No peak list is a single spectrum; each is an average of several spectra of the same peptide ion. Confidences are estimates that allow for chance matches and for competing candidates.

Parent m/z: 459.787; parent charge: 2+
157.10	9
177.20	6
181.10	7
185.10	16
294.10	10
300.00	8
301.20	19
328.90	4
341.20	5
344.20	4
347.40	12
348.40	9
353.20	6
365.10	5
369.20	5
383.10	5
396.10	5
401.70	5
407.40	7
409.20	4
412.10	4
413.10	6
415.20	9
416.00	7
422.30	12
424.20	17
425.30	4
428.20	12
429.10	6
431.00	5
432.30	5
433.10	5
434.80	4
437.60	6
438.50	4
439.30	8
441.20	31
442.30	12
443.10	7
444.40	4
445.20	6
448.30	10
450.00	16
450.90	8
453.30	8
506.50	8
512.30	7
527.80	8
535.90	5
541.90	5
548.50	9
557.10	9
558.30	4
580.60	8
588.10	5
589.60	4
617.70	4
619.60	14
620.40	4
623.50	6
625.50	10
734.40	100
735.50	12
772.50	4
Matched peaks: a2 (157.10); b2 (185.10); y2 (294.10); y3 (407.40); y4 (506.50); b5 (512.30); y5 (619.60); y5 M+1 (620.40); b6 (625.50); y6 (734.40); y6 M+1 (735.50); b7 (772.50)
Peptide candidates:
1. ALDIVLFK (99%)
Explained intensity: 34%
Bond coverage: 6 of 7
Protein: G-patch and R3H domain-containing protein C30B4.02c (SPBC30B4.02c, O74363)
Protein positions: 109-116
Protein's organism: Schizosaccharomyces pombe

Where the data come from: This sample is of Schizosaccharomyces pombe origin. Fragmentation type: CID. MS2 resolution: low (0.5 m/z tolerance).